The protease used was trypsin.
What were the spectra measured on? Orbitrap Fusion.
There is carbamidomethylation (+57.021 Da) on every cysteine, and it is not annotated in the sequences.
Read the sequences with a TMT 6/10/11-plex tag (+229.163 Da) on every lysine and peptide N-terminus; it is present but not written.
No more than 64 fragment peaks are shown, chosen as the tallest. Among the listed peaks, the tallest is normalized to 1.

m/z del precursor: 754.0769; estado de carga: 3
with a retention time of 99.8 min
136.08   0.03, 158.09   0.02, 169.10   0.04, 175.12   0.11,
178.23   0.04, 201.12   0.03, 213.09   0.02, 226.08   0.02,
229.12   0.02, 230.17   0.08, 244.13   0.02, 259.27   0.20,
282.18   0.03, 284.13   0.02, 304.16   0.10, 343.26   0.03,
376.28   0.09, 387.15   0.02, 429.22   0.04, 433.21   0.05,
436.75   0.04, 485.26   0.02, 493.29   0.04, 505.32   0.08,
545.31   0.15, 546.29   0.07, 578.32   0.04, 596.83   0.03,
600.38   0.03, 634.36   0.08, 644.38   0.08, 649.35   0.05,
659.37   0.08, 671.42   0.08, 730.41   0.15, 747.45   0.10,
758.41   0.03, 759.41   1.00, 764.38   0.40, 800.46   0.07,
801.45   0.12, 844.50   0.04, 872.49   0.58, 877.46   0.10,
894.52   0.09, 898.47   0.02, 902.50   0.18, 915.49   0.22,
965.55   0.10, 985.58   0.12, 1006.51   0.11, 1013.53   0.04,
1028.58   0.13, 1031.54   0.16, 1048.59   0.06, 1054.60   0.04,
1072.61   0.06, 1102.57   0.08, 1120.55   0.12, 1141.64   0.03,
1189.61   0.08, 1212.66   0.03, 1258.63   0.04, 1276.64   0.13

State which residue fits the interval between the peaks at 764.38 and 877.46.
With a residue mass of 113.08, leucine or isoleucine (L/I) matches the gap of 113.08.

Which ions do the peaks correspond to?
175.12 is y1; 600.38 is y6; 671.42 is y7; 800.46 is y8; 578.32 is b4; 649.35 is b5; 764.38 is b6; 877.46 is b7; 1006.51 is b8; 1120.55 is b9; 158.09 is y1-NH3; 493.29 is a3; 230.17 is whole tag

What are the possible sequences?
GFSGADLENLLNEAALVAAR [99%]

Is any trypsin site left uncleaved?
Missed sites: 0.